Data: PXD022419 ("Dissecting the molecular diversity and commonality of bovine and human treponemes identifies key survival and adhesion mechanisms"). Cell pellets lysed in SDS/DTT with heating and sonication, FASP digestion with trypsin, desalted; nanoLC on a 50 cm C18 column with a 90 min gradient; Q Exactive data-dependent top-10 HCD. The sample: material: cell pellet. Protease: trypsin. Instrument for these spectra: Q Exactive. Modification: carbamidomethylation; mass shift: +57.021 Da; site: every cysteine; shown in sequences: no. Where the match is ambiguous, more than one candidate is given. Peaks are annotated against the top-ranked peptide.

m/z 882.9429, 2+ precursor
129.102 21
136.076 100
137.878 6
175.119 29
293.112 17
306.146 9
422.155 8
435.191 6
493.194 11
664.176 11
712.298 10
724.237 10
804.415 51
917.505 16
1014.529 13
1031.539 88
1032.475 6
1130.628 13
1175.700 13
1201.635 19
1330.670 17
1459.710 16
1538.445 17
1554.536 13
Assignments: 136.076 = imm. Y, 1031.539 = y9, 804.415 = y7, 175.119 = y1, 1201.635 = y11, 293.112 = YE internal, 1330.670 = y12, 917.505 = y8, 1459.710 = y13, 1130.628 = y10, 1014.529 = y9-NH3, 493.194 = AYEE internal, 306.146 = b3, 422.155 = YEE internal, 435.191 = b4
Call: AAYEEAVNISVGEKER 99%
Monoisotopic mass: 1763.8690 Da
Precursor error: +1.3 ppm
Matched intensity: 79%
Cleavages seen: 8 of 15
Neutral mass: 1763.871 Da
Order not shown by the fragments: A1-Y3, S10-E15